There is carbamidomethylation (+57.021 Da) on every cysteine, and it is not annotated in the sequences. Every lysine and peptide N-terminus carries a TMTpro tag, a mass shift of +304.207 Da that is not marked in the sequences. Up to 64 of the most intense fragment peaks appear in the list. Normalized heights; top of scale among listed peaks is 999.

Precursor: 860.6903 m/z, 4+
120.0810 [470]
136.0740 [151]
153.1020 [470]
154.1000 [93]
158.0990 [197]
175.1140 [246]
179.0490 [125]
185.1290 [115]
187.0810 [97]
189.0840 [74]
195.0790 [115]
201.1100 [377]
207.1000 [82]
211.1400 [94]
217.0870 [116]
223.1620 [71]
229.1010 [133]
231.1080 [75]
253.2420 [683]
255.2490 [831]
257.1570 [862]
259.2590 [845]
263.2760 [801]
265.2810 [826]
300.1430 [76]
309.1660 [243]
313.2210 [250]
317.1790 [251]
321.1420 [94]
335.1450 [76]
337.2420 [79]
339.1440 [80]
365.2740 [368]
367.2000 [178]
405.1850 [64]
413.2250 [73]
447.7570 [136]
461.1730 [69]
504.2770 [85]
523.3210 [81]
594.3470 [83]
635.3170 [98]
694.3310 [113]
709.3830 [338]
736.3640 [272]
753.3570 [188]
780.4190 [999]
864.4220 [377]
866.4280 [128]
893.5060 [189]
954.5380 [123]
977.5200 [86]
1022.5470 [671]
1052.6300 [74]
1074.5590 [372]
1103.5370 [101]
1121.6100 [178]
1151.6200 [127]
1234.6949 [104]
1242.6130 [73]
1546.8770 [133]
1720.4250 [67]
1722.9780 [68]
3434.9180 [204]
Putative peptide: AFADALEVIPMALSENSGMNPIQTMTEVR (99%)
Modifications: only the fixed ones
Matched intensity: 33%
Bonds covered: 12 of 28
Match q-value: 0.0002
Observed mass: 3438.732 Da
Assignments:
120.0810 [470] (imm(F))
136.0740 [151] (?)
153.1020 [470] (?)
154.1000 [93] (?)
158.0990 [197] (?)
175.1140 [246] (?)
179.0490 [125] (?)
185.1290 [115] (?)
187.0810 [97] (?)
189.0840 [74] (?)
195.0790 [115] (?)
201.1100 [377] (?)
207.1000 [82] (?)
211.1400 [94] (?)
217.0870 [116] (?)
223.1620 [71] (?)
229.1010 [133] (?)
231.1080 [75] (?)
253.2420 [683] (?)
255.2490 [831] (?)
257.1570 [862] (y2-NH3+)
259.2590 [845] (?)
263.2760 [801] (?)
265.2810 [826] (?)
300.1430 [76] (?)
309.1660 [243] (?)
313.2210 [250] (?)
317.1790 [251] (?)
321.1420 [94] (?)
335.1450 [76] (?)
337.2420 [79] (?)
339.1440 [80] (?)
365.2740 [368] (?)
367.2000 [178] (?)
405.1850 [64] (?)
413.2250 [73] (?)
447.7570 [136] (?)
461.1730 [69] (?)
504.2770 [85] (y4+)
523.3210 [81] (b2+)
594.3470 [83] (?)
635.3170 [98] (y5+)
694.3310 [113] (?)
709.3830 [338] (b4+)
736.3640 [272] (y6+)
753.3570 [188] (?)
780.4190 [999] (b5+)
864.4220 [377] (y7+)
866.4280 [128] (?)
893.5060 [189] (b6+)
954.5380 [123] (?)
977.5200 [86] (?)
1022.5470 [671] (b7+)
1052.6300 [74] (?)
1074.5590 [372] (y9+)
1103.5370 [101] (?)
1121.6100 [178] (b8+)
1151.6200 [127] (?)
1234.6949 [104] (b9+)
1242.6130 [73] (?)
1546.8770 [133] (?)
1720.4250 [67] (?)
1722.9780 [68] (?)
3434.9180 [204] (?)

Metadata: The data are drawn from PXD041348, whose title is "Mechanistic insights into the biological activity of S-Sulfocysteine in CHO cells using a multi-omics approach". The sample comes from Cricetulus griseus. Recorded for this sample: run type: fraction series; strain: CHO-K1 GS; material: cells; extract: tryptic peptides, high pH reversed-phase fraction; fraction: fraction 4. For digestion, trypsin was used. Note that the instrument was timsTOF Pro.